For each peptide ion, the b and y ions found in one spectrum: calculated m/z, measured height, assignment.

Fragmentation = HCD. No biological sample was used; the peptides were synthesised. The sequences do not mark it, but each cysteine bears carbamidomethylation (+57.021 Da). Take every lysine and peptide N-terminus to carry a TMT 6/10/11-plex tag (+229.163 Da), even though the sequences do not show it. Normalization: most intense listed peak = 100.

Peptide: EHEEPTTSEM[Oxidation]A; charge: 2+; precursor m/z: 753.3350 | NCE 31
	754.36 | 100 b4
	237.09 | 59 y2
	635.29 | 43 b9^2
	708.81 | 26 b10^2
	952.46 | 24 b6
	625.31 | 23 b3
	1269.58 | 23 b9
	752.31 | 18 y7
	1053.51 | 17 b7
	476.73 | 12 b6^2
	496.27 | 12 b2
	366.13 | 11 y3
	453.16 | 11 y4
	527.26 | 11 b7^2
	426.21 | 10 b5^2
	570.77 | 7 b8^2
	1140.54 | 7 b8
	851.41 | 6 b5
	359.21 | 5 b1
	554.21 | 5 y5

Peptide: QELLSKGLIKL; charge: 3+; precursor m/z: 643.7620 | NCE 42
	487.27 | 100 b2
	358.23 | 78 b1
	489.36 | 76 y2
	600.36 | 76 b3
	664.42 | 63 b8^2
	713.44 | 46 b4
	772.55 | 44 y5
	602.44 | 43 y3
	607.88 | 43 b7^2
	608.92 | 39 y7^2
	579.37 | 37 b6^2
	720.96 | 35 b9^2
	665.47 | 31 y8^2
	722.01 | 28 y9^2
	786.53 | 24 y10^2
	800.47 | 24 b5
	565.41 | 20 y6^2
	715.53 | 19 y4
	1216.84 | 7 y7
	1329.92 | 6 y8
	1157.73 | 4 b6

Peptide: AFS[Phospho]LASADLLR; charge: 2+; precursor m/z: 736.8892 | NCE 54
	175.12 | 100 y1
	301.21 | 59 b1
	401.29 | 39 y3
	448.28 | 21 b2
	288.20 | 12 y2
	516.31 | 4 y4
	587.35 | 3 y5
	745.42 | 3 y7

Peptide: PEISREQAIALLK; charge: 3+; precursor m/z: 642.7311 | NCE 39
	376.28 | 100 y1
	489.36 | 70 y2
	673.48 | 70 y4
	662.87 | 55 b10^2
	602.44 | 44 y3
	719.42 | 38 b11^2
	627.36 | 33 b9^2
	456.27 | 30 b2
	569.35 | 29 b3
	570.81 | 27 b8^2
	735.96 | 22 y11^2
	786.57 | 19 y5
	535.30 | 18 b7^2
	471.27 | 16 b6^2
	406.75 | 14 b5^2
	775.96 | 14 b12^2
	656.38 | 13 b4
	857.60 | 11 y6
	679.42 | 8 y10^2
	800.49 | 5 y12^2
	985.66 | 5 y7
	1114.70 | 4 y8
	1140.62 | 4 b8
	1324.74 | 4 b10
	635.91 | 3 y9^2
	941.53 | 3 b6
	1253.71 | 3 b9
	1437.83 | 3 b11
	301.73 | 2 y3^2
	1069.58 | 2 b7

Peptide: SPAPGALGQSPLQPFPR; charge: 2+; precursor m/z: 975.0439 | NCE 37
	317.20 | 100 b1
	485.29 | 63 b3
	1464.80 | 50 y14
	516.29 | 41 y4
	1632.89 | 35 y16
	1126.60 | 33 y10
	854.49 | 31 y7
	710.40 | 23 b6
	272.17 | 18 y2
	941.52 | 18 y8
	823.49 | 14 b7
	1095.60 | 14 b10
	1239.68 | 14 y11
	732.90 | 11 y14^2
	1008.57 | 11 b9
	1367.74 | 11 y13
	175.12 | 10 y1
	639.37 | 10 b5
	644.35 | 9 y5
	414.26 | 7 b2
	880.51 | 7 b8
	1069.58 | 7 y9
	1535.83 | 7 y15
	1310.72 | 6 y12
	757.44 | 4 y6
	1433.80 | 4 b13
	419.24 | 3 y3
	816.95 | 3 y16^2
	1305.74 | 3 b12
	1774.97 | 2 b16
	582.34 | 1 b4
	768.42 | 1 y15^2

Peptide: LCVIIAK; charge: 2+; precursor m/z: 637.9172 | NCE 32
	932.58 | 100 y6
	715.44 | 90 b4
	447.31 | 84 y2
	343.25 | 83 b1
	673.48 | 82 y4
	560.40 | 80 y3
	602.35 | 75 b3
	503.28 | 68 b2
	828.52 | 65 b5
	376.28 | 60 y1
	899.56 | 40 b6
	772.55 | 36 y5

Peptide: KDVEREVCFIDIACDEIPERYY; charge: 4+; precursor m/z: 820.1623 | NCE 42
	925.50 | 100 b11^2
	617.33 | 85 b11^3
	727.34 | 68 y5
	501.25 | 28 y3
	840.43 | 24 y6
	351.73 | 21 b2^2
	811.44 | 18 b9^2
	737.91 | 16 b8^2
	492.27 | 15 b8^3
	702.46 | 14 b2
	969.47 | 14 y7
	541.30 | 12 b9^3
	867.98 | 12 b10^2
	1084.49 | 9 y8
	1244.53 | 9 y9
	182.08 | 8 y1
	578.99 | 8 b10^3
	608.36 | 8 b6^2
	1315.56 | 8 y10
	364.17 | 7 y5^2
	587.43 | 6 b1
	1155.09 | 6 b15^2
	630.29 | 5 y4
	345.14 | 4 y2
	657.89 | 4 b7^2
	1017.56 | 4 b13^2

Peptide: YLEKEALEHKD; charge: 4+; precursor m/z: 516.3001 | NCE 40
	596.85 | 100 b6^2
	561.33 | 96 b5^2
	491.30 | 84 y2
	717.92 | 52 b8^2
	653.39 | 51 b7^2
	496.81 | 44 b4^2
	314.68 | 40 y3^2
	628.36 | 34 y3
	506.32 | 15 b2
	393.23 | 14 b1
	757.40 | 13 y4
	635.36 | 11 b3
	524.63 | 6 b9^3
	379.21 | 4 y4^2
	870.49 | 3 y5
	471.27 | 2 y6^2
	941.53 | 2 y6
	1121.66 | 2 b5
	435.75 | 1 y5^2
	557.32 | 1 y10^3
	714.42 | 1 y8^2
	786.45 | 1 b9^2
	835.48 | 1 y10^2

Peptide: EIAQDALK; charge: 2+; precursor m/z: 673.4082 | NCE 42
	359.21 | 100 b1
	376.28 | 76 y1
	560.40 | 61 y3
	786.42 | 60 b5
	472.30 | 46 b2
	543.33 | 32 b3
	857.46 | 27 b6
	489.36 | 24 y2
	874.52 | 24 y6
	675.42 | 22 y4
	671.39 | 17 b4
	970.54 | 14 b7
	987.60 | 14 y7
	803.48 | 13 y5